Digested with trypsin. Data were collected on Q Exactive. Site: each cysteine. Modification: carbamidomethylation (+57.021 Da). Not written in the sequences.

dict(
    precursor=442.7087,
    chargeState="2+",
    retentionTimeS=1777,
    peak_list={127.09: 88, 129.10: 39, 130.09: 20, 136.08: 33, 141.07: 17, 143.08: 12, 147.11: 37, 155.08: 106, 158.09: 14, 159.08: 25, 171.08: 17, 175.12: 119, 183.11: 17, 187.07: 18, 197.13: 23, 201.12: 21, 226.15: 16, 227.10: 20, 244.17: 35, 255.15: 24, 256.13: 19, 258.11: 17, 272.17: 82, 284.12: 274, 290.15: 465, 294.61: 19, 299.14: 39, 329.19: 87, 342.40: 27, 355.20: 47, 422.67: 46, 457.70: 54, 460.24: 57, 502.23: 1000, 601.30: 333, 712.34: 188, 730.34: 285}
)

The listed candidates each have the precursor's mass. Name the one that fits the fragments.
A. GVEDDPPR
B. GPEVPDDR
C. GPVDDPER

The answer is B, GPEVPDDR.

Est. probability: 0.99
Peak annotations: [(502.23, "y4"), (290.15, "y2"), (601.30, "y5"), (730.34, "y6"), (284.12, "b3"), (175.12, "y1"), (155.08, "b2"), (127.09, "a2"), (197.13, "internal VP"), (227.10, "internal PE"), (256.13, "a3"), (158.09, "y1-17")]